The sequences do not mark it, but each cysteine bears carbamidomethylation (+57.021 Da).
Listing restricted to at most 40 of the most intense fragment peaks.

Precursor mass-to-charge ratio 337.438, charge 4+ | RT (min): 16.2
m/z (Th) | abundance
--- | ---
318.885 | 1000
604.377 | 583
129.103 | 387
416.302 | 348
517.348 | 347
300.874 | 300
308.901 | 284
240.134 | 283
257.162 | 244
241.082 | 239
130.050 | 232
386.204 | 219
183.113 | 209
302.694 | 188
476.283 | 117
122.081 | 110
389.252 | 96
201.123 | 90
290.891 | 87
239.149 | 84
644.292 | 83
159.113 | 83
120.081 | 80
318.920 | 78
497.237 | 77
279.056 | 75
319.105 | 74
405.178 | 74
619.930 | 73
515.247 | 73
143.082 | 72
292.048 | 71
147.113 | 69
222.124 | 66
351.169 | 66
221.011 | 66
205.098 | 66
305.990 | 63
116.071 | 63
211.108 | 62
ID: KQEEEVSTLRK (0.99)
Modifications: none | Chemical formula: C56H99N17O21 | Calculated monoisotopic mass: 1345.7201 Da | Cleavages seen: 8 of 10 | Measured neutral mass: 1345.723 Da
Explained peaks: 604.377 is y5 | 129.103 is y1-H2O | 416.302 is y3 | 517.348 is y4 | 240.134 is b2-NH3 | 257.162 is b2 | 386.204 is b3 | 302.694 is y5++ | 239.149 is b2-H2O | 644.292 is b5 | 120.081 is b2-H2O++ | 497.237 is b4-H2O | 515.247 is b4 | 147.113 is y1

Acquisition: organism=Homo sapiens. Protease for the digest: trypsin. The fragments were produced by HCD.